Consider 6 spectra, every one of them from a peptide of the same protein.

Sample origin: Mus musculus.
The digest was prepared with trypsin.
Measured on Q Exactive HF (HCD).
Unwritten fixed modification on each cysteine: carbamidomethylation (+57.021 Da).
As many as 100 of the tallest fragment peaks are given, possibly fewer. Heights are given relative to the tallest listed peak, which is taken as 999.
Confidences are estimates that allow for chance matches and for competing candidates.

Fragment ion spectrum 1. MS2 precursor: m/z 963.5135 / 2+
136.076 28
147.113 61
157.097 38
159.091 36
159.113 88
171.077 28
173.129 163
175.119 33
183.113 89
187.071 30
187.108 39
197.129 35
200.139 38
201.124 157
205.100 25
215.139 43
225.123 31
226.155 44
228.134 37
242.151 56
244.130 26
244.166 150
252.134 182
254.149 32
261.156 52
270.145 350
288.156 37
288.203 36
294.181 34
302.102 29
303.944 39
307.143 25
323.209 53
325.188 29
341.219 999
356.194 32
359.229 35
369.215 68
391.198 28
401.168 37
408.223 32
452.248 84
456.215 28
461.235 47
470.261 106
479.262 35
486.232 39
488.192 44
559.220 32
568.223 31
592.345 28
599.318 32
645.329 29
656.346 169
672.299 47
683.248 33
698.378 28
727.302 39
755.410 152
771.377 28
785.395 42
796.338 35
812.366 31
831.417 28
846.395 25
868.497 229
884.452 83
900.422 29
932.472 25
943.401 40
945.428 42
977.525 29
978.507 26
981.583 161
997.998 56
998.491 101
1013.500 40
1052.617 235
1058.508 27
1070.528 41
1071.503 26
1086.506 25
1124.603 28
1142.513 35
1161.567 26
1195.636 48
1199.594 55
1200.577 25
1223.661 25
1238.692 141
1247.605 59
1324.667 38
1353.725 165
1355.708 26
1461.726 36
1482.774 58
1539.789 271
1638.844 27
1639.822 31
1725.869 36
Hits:
1) VTSVGEDWAILVWEPPK | strong, 90%
Ion assignments:
ion	m/z
y1	147.113
y2	244.166
y3	341.219
y4	470.261
y5	656.346
y6	755.410
y7	868.497
y8	981.583
y9	1052.617
y10	1238.692
y11	1353.725
y12	1482.774
y13	1539.789
y14	1638.844
y15	1725.869
b2	201.124
b3	288.156
b9	945.428
b10	1058.508
y2-H2O	226.155
y3-H2O	323.209
y4-H2O	452.248
b2-H2O	183.113
b3-H2O	270.145
b4-H2O	369.215
a2	173.129
internal VG	157.097
internal SV-CO	159.113
internal GE	187.071
internal SV	187.108
internal SVG	244.130
internal VGED	401.168
internal DWAI	486.232
imm W	159.091

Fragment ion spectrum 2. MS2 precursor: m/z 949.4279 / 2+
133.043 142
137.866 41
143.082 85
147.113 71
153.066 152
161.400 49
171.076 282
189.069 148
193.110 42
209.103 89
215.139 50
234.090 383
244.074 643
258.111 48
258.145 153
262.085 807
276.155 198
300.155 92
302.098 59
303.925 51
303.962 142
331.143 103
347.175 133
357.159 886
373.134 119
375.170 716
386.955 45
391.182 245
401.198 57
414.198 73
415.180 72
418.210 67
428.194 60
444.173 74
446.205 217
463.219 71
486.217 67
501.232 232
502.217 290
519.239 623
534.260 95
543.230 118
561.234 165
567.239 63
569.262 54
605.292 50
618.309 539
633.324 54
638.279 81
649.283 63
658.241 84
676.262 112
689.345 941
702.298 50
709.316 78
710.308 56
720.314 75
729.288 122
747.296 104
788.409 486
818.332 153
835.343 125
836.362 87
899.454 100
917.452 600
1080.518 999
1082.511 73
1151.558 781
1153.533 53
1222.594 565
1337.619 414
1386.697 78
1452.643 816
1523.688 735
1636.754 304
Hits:
1) CTLADDAAYEVAVQDEK | very strong, 99%
Ion assignments:
ion	m/z
y1	147.113
y2	276.155
y3	391.182
y4	519.239
y5	618.309
y6	689.345
y7	788.409
y8	917.452
y9	1080.518
y10	1151.558
y11	1222.594
y12	1337.619
y13	1452.643
y14	1523.688
y15	1636.754
b2	262.085
b3	375.170
b4	446.205
b5	561.234
b6	676.262
b7	747.296
b8	818.332
y2-H2O	258.145
y4-H2O	501.232
y4-NH3	502.217
y8-H2O	899.454
b2-H2O	244.074
b3-H2O	357.159
b4-H2O	428.194
b7-H2O	729.288
a1	133.043
a2	234.090
a3	347.175
a4	418.210
internal AA	143.082
internal TL	215.139
internal LAD	300.155
internal ADD	302.098
internal QDE	373.134
internal AVQD	414.198
internal LADD	415.180
internal AYEV	463.219

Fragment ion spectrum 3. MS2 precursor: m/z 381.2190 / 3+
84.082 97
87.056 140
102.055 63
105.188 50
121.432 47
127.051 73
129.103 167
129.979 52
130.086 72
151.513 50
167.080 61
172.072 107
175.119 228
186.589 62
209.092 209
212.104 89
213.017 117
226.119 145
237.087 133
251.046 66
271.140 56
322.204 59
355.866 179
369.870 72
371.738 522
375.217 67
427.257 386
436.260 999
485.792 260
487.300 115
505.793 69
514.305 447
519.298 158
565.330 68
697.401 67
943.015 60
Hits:
1) NGVEVRPSKR | very strong, 99%
Ion assignments:
ion	m/z
y1	175.119
y4	487.300
y5(2+)	322.204
y6(2+)	371.738
y7(2+)	436.260
y8(2+)	485.792
y9(2+)	514.305
b2	172.072
b3	271.140
y7-H2O(2+)	427.257
y9-NH3(2+)	505.793
a1	87.056
prec-H2O(3+)	375.217
imm K-NH3	84.082
imm E	102.055

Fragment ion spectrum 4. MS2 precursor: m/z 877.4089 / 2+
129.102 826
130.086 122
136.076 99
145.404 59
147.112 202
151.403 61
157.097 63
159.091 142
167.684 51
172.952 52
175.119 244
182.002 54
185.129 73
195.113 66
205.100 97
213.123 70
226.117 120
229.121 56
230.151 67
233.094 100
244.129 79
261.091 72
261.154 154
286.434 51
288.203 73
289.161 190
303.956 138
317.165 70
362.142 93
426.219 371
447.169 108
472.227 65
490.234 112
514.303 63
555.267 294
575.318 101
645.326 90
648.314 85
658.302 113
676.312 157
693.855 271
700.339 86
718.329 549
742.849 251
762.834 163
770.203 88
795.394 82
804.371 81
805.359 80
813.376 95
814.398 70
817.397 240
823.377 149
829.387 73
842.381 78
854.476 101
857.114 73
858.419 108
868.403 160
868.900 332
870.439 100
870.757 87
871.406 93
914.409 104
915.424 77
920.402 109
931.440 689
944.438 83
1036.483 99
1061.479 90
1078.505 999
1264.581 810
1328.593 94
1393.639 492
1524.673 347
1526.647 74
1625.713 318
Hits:
1) KTMEWFNVYEHNR | very strong, 99%
Ion assignments:
ion	m/z
y1	175.119
y2	289.161
y3	426.219
y4	555.267
y5	718.329
y6	817.397
y7	931.440
y8	1078.505
y9	1264.581
y10	1393.639
y11	1524.673
y11(2+)	762.834
y12	1625.713
y12(2+)	813.376
b2	230.151
b4	490.234
b5	676.312
b6	823.377
b8	1036.483
b10	1328.593
y7-NH3	914.409
y8-NH3	1061.479
y12-H2O(2+)	804.371
b2-NH3	213.123
b4-H2O	472.227
b5-H2O	658.302
b6-H2O	805.359
b7-NH3	920.402
a5	648.314
prec-H2O(2+)	868.403
prec-NH3(2+)	868.900
internal TM-CO	205.100
internal TM	233.094
internal ME	261.091
internal MEW	447.169
imm Y	136.076
imm W	159.091

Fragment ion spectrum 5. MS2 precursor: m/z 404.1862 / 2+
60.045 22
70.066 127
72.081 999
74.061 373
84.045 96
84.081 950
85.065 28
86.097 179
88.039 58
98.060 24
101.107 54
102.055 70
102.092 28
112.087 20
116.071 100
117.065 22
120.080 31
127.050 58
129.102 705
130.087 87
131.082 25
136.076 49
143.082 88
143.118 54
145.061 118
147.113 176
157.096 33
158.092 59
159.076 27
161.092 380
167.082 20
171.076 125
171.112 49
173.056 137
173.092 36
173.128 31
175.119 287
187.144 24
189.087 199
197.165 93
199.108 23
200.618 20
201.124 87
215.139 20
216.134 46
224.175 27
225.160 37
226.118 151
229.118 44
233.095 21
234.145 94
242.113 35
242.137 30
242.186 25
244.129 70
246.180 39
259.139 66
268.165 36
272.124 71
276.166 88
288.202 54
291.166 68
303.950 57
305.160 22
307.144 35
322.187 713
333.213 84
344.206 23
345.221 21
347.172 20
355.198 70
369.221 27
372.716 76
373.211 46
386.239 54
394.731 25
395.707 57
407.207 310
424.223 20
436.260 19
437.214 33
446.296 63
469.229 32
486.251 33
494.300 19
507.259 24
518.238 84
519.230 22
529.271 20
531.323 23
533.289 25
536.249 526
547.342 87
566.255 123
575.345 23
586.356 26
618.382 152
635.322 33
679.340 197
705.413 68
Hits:
1) DGVEMTR | very strong, 99%
Ion assignments:
ion	m/z
y1	175.119
y2	276.166
y3	407.207
y4	536.249
y5	635.322
b2	173.056
b3	272.124
y1-NH3	158.092
y2-NH3	259.139
y4-H2O	518.238
a1	88.039
a2	145.061
a3	244.129
imm V	72.081
imm T	74.061
imm E-H2O	84.045
imm E	102.055
imm R-NH3	112.087

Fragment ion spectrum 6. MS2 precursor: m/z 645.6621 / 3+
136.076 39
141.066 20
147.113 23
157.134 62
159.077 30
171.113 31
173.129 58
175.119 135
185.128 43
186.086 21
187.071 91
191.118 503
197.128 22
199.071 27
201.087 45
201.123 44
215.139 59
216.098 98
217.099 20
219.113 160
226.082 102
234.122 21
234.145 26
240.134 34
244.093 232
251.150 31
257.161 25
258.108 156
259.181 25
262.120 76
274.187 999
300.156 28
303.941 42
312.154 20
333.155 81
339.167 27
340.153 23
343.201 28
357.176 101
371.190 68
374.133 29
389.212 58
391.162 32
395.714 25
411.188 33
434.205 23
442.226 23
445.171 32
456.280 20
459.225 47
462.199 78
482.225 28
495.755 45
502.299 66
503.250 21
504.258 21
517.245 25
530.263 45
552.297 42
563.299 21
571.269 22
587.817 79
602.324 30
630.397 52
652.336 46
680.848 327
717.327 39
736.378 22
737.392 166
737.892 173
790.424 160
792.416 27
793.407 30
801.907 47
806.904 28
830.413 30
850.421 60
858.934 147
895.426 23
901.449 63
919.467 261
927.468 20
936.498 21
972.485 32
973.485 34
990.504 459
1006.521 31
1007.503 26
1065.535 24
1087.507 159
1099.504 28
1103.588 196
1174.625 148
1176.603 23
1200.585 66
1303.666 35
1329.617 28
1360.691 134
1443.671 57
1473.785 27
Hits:
1) AFNELGEALAECKLDVR | very strong, 99%
Ion assignments:
ion	m/z
y1	175.119
y2	274.187
y3	389.212
y4	502.299
y5	630.397
y6	790.424
y6(2+)	395.714
y7	919.467
y8	990.504
y8(2+)	495.755
y9	1103.588
y9(2+)	552.297
y10	1174.625
y10(2+)	587.817
y11	1303.666
y11(2+)	652.336
y12	1360.691
y12(2+)	680.848
y13	1473.785
y13(2+)	737.392
y14(2+)	801.907
y15(2+)	858.934
b2	219.113
b3	333.155
b4	462.199
y2-NH3	257.161
y7-H2O	901.449
y8-H2O	972.485
y8-NH3	973.485
y15-NH3(2+)	850.421
b4-NH3	445.171
a2	191.118
a4	434.205
internal AL-CO	157.134
internal GE-CO	159.077
internal LG	171.113
internal AL	185.128
internal GE	187.071
internal EA	201.087
internal NE-CO	216.098
internal NE-H2O	226.082
internal FN-CO	234.122
internal NE	244.093
internal GEA	258.108
internal FN	262.120
internal ELG	300.156
internal NEL-H2O	339.167
internal NEL	357.176
internal LGEA	371.190
internal FNE	391.162
internal KLDV	456.280
internal CKLD	517.245
y13(2+) iso1	737.892

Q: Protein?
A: Myosin-binding protein C, fast-type (Mybpc2, Q5XKE0).

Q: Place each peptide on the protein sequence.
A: CTLADDAAYEVAVQDEK (313-329), DGVEMTR (376-382), NGVEVRPSKR (469-478), VTSVGEDWAILVWEPPK (642-658), KTMEWFNVYEHNR (970-982), AFNELGEALAECKLDVR (1117-1133).

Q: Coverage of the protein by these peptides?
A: 81 of 1136 residues, which is 7%.